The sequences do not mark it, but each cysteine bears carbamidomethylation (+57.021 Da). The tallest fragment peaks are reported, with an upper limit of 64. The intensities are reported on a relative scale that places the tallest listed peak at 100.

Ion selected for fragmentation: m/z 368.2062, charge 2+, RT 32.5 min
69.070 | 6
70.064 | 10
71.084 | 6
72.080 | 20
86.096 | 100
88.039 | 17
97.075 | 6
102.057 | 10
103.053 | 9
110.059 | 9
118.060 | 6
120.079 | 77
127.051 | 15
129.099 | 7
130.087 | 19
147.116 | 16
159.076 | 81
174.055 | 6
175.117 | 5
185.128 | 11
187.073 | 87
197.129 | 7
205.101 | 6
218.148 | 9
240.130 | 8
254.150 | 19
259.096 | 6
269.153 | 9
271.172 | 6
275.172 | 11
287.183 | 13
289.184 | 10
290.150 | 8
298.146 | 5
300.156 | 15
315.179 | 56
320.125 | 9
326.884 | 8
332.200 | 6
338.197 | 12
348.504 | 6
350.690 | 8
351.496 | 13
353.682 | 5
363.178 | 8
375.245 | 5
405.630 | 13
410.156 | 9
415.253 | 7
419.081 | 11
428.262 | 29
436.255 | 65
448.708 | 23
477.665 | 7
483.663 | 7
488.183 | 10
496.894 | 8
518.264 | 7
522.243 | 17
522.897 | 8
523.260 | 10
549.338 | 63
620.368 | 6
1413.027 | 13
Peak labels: {"147.116": "y1 +K", "218.148": "y2 +A", "436.255": "y4 +AF", "549.338": "y5 +L", "275.172": "y5(2+)", "187.073": "b2 +AD", "300.156": "b3 +L", "518.264": "b5 +AF", "130.087": "y1-NH3", "159.076": "a2", "185.128": "int(LA)", "290.150": "int(AFA)", "332.200": "int(LAF)", "86.096": "L/I immonium", "88.039": "D immonium", "120.079": "F immonium"}
Top hit: ADLAFAK (60%) or other (40%)
Observed mass: 734.398 Da

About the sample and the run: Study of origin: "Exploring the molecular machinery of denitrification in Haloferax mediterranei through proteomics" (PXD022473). Species of origin: Haloferax mediterranei ATCC 33500. The study characterises the membrane proteome of the haloarchaeon Haloferax mediterranei grown anaerobically with nitrate (denitrifying conditions). Membranes were solubilised with Triton X-100 into micelles, which were enriched for denitrification enzymes by two anion-exchange chromatography steps, and the crude extract and eluates were analysed by LC-MS/MS. Sample details: strain: R-4 (ATCC 33500); material: membrane fraction (detergent micelles); genotype: wild type; treatment: anaerobic with 50 mM nitrate (denitrifying); time: 6 days anaerobic incubation; medium: 20% salt water with 0.5% yeast extract; extract: Triton X-100 solubilised membrane proteins; method: reversed-phase peptide LC, positive ESI QTOF, Auto MS/MS. The protease used was trypsin. Fragmentation technique: CID.